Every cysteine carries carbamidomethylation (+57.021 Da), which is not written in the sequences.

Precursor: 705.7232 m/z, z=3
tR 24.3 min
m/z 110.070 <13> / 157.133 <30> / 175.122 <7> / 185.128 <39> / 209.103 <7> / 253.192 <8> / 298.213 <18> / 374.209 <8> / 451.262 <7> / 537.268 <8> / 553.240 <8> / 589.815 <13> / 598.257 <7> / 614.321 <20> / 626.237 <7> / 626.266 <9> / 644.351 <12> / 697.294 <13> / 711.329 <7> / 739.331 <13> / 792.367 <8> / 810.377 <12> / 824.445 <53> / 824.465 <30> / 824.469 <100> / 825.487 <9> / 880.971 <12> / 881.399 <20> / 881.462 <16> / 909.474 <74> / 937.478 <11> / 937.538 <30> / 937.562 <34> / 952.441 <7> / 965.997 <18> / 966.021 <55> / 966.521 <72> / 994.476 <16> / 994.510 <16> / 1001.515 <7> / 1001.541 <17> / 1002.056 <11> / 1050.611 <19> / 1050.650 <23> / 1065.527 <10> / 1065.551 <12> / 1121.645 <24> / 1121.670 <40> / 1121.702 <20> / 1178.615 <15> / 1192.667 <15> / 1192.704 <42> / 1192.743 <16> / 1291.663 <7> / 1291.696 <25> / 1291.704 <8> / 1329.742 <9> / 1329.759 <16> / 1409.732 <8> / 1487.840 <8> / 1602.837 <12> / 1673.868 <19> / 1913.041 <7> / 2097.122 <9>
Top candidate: LALGSADSAHAAILPLYYLR
Confidence: 99%
Share of listed intensity explained: 58%
Cleavages seen: 16 of 19
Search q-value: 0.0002
Annotation:
110.07: immonium H
157.13: a_2
175.12: y_1
185.13: b_2
209.10: int(AH)
298.21: b_3
374.21: int(PLY)
451.26: y_3
537.27: int(PLYY)
589.82: b_13²⁺
614.32: y_4
644.35: y_18³⁺
824.47: y_6
880.97: y_16²⁺
881.46: y_16²⁺ M+1
909.47: y_17²⁺
937.56: y_7
966.02: y_18²⁺
966.52: y_18²⁺ M+1
994.51: b_11
1001.54: y_19²⁺
1002.06: y_19²⁺ M+1
1050.65: y_8
1065.53: b_12
1121.67: y_9
1178.62: b_13
1192.70: y_10
1291.70: b_14
1329.76: y_11
1487.84: y_13
1602.84: y_14
1673.87: y_15
1913.04: y_18-H2O

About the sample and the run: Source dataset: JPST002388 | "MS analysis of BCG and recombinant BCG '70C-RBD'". Sample conditions: organism: Mycobacterium bovis BCG; medium: Sauton medium; extract: SDS-PAGE gel band, in-gel trypsin digest. enzyme=trypsin. Instrument: TripleTOF 5600.